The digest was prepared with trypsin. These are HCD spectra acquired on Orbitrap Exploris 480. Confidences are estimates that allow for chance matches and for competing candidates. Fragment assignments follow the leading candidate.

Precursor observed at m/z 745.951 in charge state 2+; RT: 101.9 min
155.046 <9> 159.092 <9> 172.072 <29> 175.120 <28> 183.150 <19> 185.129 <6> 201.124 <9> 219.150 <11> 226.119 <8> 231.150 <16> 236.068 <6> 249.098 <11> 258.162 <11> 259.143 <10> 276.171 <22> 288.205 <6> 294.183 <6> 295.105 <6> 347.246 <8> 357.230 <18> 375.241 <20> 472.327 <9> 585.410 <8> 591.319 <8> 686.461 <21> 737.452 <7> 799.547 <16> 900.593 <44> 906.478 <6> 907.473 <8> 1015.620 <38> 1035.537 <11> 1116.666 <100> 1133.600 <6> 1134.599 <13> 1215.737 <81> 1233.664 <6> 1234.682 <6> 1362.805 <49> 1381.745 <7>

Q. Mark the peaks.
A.
175.12: y(1)+
288.21: y(2)+
472.33: y(4)+
585.41: y(5)+
686.46: y(6)+
799.55: y(7)+
900.59: y(8)+
1015.62: y(9)+
1116.67: y(10)+
1215.74: y(11)+
1362.81: y(12)+
276.17: b(2)+
375.24: b(3)+
591.32: b(5)+
258.16: b(2)-H2O+
259.14: b(2)-NH3+
357.23: b(3)-H2O+
347.25: a(3)+
185.13: int(LA)
201.12: int(VT)

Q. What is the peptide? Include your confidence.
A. KFVTDTLTLAILR (very high)

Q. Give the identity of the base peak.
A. It is y(10)+ at m/z 1116.666: the last 10 residues (TDTLTLAILR), charge 1+.

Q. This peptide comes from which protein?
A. proteasome endopeptidase complex (101745852, A0A8R2AJY8), residues 179 to 191.

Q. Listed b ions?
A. b2, b3 and b5.

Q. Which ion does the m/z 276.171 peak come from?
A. The identity of the m/z 276.171 peak is b(2)+: the first 2 residues (KF), charge 1+.